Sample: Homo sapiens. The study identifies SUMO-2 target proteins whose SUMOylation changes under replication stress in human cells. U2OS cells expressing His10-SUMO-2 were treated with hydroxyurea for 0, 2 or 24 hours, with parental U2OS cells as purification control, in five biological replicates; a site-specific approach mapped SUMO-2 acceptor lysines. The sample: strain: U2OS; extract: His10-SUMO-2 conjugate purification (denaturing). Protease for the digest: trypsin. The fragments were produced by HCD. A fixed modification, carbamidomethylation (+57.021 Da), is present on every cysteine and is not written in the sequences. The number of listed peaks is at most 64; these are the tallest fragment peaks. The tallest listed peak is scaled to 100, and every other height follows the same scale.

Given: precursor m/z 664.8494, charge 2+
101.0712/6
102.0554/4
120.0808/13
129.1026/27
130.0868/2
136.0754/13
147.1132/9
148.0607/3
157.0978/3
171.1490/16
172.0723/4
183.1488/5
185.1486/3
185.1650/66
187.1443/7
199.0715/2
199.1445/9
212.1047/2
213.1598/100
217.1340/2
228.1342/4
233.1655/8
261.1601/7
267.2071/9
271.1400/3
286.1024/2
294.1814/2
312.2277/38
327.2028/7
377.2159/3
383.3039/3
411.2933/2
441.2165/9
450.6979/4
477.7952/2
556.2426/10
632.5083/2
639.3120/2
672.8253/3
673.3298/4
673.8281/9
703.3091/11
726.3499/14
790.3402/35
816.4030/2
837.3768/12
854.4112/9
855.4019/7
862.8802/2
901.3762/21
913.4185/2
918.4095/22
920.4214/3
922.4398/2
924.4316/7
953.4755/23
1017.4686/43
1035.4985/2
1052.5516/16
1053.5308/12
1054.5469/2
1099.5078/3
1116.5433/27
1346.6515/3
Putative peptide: VLVVQSFDM(ox)FK, probability 0.99
Modified residues: oxidation on M9
Calculated monoisotopic mass: 1327.6846 Da
Error: -0.3 ppm
Intensity explained: 73%
Cleavages seen: 9 of 10
Source protein: AT-rich interactive domain-containing protein 5B (ARID5B, Q14865)
Observed mass: 1327.684 Da
Peak annotations:
147.1132,y1
294.1814,y2
441.2165,y3
556.2426,y4
703.3091,y5
790.3402,y6
918.4095,y7
1017.4686,y8
1116.5433,y9
213.1598,b2
312.2277,b3
411.2933,b4
129.1026,y1-H2O
130.0868,y1-NH3
377.2159,y3-CH4SO
639.3120,y5-CH4SO
901.3762,y7-NH3
450.6979,y7-H2O++
953.4755,y8-CH4SO
1099.5078,y9-NH3
185.1650,a2
383.3039,a4
171.1490,int VV-CO
199.1445,int VV
228.1342,int VQ
327.2028,int VVQ
101.0712,immonium Q
120.0808,immonium F